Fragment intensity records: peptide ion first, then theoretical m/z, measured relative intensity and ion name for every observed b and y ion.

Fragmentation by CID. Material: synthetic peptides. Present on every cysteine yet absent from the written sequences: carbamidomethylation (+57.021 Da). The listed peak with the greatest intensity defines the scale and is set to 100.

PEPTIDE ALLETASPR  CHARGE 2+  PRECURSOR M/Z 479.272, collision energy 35
175.119	2	y1
185.128	41	b2
266.148	1	y5^2
272.172	34	y2
298.213	33	b3
330.669	1	y6^2
359.204	96	y3
387.211	79	y7^2
427.255	45	b4
430.241	56	y4
443.753	6	y8^2
528.303	26	b5
531.289	94	y5
599.340	58	b6
660.331	96	y6
686.372	20	b7
773.415	100	y7
783.425	1	b8
886.499	1	y8

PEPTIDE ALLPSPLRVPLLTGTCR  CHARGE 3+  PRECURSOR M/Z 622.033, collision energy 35
185.128	3	b2
218.602	1	y3^2
298.213	11	b3
335.150	1	y2
354.179	1	y6^2
395.265	1	b4
424.771	1	b8^2
436.197	1	y3
459.247	2	y8^2
474.305	1	b9^2
482.297	1	b5
493.219	4	y4
508.781	1	y9^2
522.832	55	b10^2
579.350	2	b6
579.374	2	b11^2
586.832	1	y10^2
594.266	7	y5
635.916	4	b12^2
643.374	1	y11^2
686.440	7	b13^2
691.900	4	y12^2
692.434	4	b7
707.350	1	y6
714.951	1	b14^2
735.417	2	y13^2
765.474	1	b15^2
783.943	100	y14^2
820.435	1	y7
840.485	7	y15^2
917.487	1	y8
947.604	1	b9
1016.556	1	y9
1157.740	1	b11
1270.825	1	b12
1428.894	1	b14

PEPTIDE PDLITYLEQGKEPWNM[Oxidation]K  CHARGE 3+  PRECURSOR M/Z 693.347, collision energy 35
213.087	9	b2
294.148	2	y2
297.639	1	y4^2
326.171	18	b3
346.165	1	y5^2
408.191	3	y3
439.255	9	b4
474.734	1	y7^2
503.245	1	y8^2
540.303	4	b5
567.274	3	y9^2
594.270	1	y4
631.795	4	y10^2
688.337	1	y11^2
703.366	3	b6
769.869	22	y12^2
816.450	3	b7
820.366	100	y6
820.393	100	y13^2
876.935	48	y14^2
892.946	1	b15^2
933.477	58	y15^2
945.493	2	b8
948.461	1	y7
966.464	2	b16^2
990.990	27	y16^2
1005.482	3	y8
1073.551	1	b9
1130.573	1	b10
1133.541	1	y9
1258.668	1	b11
1262.583	1	y10
1375.667	1	y11
1387.710	1	b12
1484.763	1	b13
1538.731	1	y12
1639.778	1	y13

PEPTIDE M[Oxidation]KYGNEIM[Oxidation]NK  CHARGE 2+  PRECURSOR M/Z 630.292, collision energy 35
261.156	9	y2
276.138	27	b2
305.636	1	b5^2
370.158	1	b6^2
382.684	1	y6^2
408.191	17	y3
411.195	1	y7^2
439.201	30	b3
492.726	3	y8^2
496.222	13	b4
500.217	1	b8^2
521.275	24	y4
556.774	12	y9^2
557.239	12	b9^2
610.265	5	b5
650.318	8	y5
739.308	13	b6
764.361	9	y6
821.382	74	y7
852.392	16	b7
984.445	100	y8
999.427	11	b8
1112.541	3	y9
1113.470	8	b9

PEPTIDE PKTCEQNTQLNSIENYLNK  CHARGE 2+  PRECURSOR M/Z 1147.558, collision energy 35
327.203	1	b3
374.240	12	y3
487.233	5	b4
537.303	20	y4
544.245	2	b9^2
604.320	1	y10^2
616.276	22	b5
651.346	50	y5
668.349	1	y11^2
701.325	3	b12^2
744.334	29	b6
757.867	1	b13^2
775.894	2	y13^2
780.389	64	y6
822.388	6	b14^2
839.923	6	y14^2
858.377	31	b7
879.410	12	b15^2
893.473	26	y7
904.445	6	y15^2
959.425	37	b8
980.505	62	y8
984.460	4	y16^2
1034.984	10	y17^2
1087.484	65	b9
1094.548	100	y9
1200.568	83	b10
1207.632	71	y10
1314.611	57	b11
1335.690	38	y11
1401.643	28	b12
1436.738	36	y12
1514.727	80	b13
1550.781	39	y13
1643.769	60	b14
1678.839	32	y14
1757.812	25	b15
1807.882	11	y15
1920.876	30	b16
1967.913	13	y16

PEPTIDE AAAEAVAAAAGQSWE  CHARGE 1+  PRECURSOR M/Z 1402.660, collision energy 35
414.198	1	b5
513.267	7	b6
549.230	1	y4
584.304	17	b7
606.252	3	y5
655.341	55	b8
677.289	8	y6
726.378	91	b9
748.326	27	y7
797.415	100	b10
819.363	22	y8
854.437	48	b11
890.400	29	y9
982.495	68	b12
989.469	6	y10
1060.506	6	y11
1069.527	94	b13
1189.548	3	y12
1255.607	38	b14
1260.585	6	y13
1331.623	2	y14